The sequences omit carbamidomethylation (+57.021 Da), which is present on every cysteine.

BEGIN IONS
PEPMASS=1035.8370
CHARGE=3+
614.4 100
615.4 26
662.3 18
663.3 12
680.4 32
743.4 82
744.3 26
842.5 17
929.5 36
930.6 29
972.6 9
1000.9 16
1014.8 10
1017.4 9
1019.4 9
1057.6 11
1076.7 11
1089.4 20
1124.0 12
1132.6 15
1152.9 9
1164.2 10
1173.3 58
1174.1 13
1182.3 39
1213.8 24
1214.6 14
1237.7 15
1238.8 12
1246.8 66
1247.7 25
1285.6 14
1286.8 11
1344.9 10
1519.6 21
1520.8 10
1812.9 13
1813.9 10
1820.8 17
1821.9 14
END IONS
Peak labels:
mz,ion
614.4,y5
743.4,y6 +E
842.5,y7 +V
929.5,y8 +S
1057.6,y9 +Q
1285.6,y11 +DI
1213.8,y21^2
680.4,b5
1019.4,b8 +PQN
1519.6,b12
1820.8,b15 +TSI
1089.4,b18^2 +DIQ
1132.6,b19^2 +S
1182.3,b20^2 +V
1246.8,b21^2 +E
1344.9,b23^2 +PV
662.3,b5-18
1173.3,b20-18^2
1237.7,b21-18^2
615.4,y5 M+1
744.3,y6 M+1
1286.8,y11 M+1
1520.8,b12 M+1
1821.9,b15 M+1
Peptide matches: {"EQFQFPQNNLCITSIDIQSVEPVDQR": 0.90}
Modified residues: only the fixed ones
Explained intensity: 76%
From protein: Major vault protein (CGI_10024475, K1QQR1)
Position in protein: 612-637
Organism: Magallana gigas
Measured neutral mass: 3104.489 Da

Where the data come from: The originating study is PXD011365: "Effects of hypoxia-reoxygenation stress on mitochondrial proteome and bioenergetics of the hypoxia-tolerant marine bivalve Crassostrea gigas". The sample was taken from Magallana gigas. Digestion enzyme: trypsin. Fragment m/z values are accurate only to about 0.5.